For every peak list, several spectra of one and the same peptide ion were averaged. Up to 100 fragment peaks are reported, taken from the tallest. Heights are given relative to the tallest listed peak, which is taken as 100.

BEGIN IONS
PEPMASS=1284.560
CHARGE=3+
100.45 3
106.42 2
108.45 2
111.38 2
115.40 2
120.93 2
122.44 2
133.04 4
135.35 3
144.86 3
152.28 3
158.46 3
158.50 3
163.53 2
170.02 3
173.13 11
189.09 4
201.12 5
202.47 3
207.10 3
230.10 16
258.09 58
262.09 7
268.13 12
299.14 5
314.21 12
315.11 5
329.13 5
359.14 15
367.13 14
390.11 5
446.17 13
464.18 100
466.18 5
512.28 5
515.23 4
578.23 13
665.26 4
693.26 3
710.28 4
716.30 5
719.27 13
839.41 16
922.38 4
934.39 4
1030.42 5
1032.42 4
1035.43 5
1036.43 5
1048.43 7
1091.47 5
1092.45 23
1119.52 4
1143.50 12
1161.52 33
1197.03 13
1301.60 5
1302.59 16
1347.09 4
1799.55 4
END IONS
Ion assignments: y2 (207.10) | y3 (367.13) | y4 (464.18) | y5 (578.23) | y6 (665.26) | y9 (1035.43) | y10 (1092.45) | y12 (1302.59) | y22++ (1197.03) | b2 (201.12) | b3 (314.21) | b8 (934.39) | b9 (1048.43) | b10 (1161.52) | y2-H2O (189.09) | y4-H2O (446.17) | b5-H2O (512.28) | b9-H2O (1030.42) | b10-H2O (1143.50) | a2 (173.13) | int(PC[Carbamidomethyl]-CO) (230.10) | int(PC[Carbamidomethyl]) (258.09) | int(C[Carbamidomethyl]T) (262.09) | int(PSN) (299.14) | int(GPC[Carbamidomethyl]) (315.11) | int(PC[Carbamidomethyl]A) (329.13) | int(PC[Carbamidomethyl]T) (359.14) | int(DC[Carbamidomethyl]N) (390.11) | imm(C(cam)) (133.04) | y9 isotope (1036.43)
Match: SLLESEDC[Carbamidomethyl]NLPSNPC[Carbamidomethyl]ATTNAC[Carbamidomethyl]SKPIGPC[Carbamidomethyl]LSNPC[Carbamidomethyl]TS, 0.90
Molecular formula: C154H251N45O60S5
Share of listed intensity explained: 77%
Backbone bonds with an ion: 14 of 34
Protein match: Keratin, type I cuticular Ha1 (KRT31, Q15323)
Protein positions: 358-392
Organism: Homo sapiens
Order not fixed by the main ion series: S1-L2, E4-C8, P11-N13, P14-K23, P24-I25, P27-L29, T34-S35

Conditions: The biological source of the sample is Homo sapiens. Fragmented using HCD.